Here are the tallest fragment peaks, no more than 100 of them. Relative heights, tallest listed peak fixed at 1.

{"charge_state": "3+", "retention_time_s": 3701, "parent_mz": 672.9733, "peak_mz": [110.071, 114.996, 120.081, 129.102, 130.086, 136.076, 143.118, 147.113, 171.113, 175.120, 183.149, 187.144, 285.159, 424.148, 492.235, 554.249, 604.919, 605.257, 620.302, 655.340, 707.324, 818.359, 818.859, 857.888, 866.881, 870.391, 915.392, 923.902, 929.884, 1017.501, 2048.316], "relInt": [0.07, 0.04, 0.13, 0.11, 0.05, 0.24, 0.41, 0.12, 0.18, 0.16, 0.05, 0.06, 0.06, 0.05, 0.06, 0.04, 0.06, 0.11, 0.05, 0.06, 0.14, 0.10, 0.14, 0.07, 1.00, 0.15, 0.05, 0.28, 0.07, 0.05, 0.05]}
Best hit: GLNPFERDSMYSQMWR [99%]
Modifications: none | Precursor error: -0.1 ppm | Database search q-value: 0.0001 | Neutral mass: 2015.898 Da | Residues whose order the peaks leave open: G1-L2, F5-M10, M14-W15
Interpreted peaks: 175.120 y(1); 492.235 y(3); 620.302 y(4); 707.324 y(5); 870.391 y(6); 818.359 y(12)²⁺; 866.881 y(13)²⁺; 923.902 y(14)²⁺; 171.113 b(2); 285.159 b(3); 857.888 y(13)-H2O²⁺; 915.392 y(14)-NH3²⁺; 143.118 a(2); 120.081 imm F; 136.076 imm Y; 818.859 y(12)²⁺ M+1

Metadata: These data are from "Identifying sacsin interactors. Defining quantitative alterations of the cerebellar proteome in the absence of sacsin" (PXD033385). Species in the dataset: Homo sapiens and Mus musculus. Experimental condition: strain: C57BL/6; material: cerebellum; genotype: Sacs knockout; extract: whole tissue lysate (8 M urea); method: Orbitrap Exploris 480. Enzyme used for proteolysis: trypsin. Method used for fragmentation: HCD.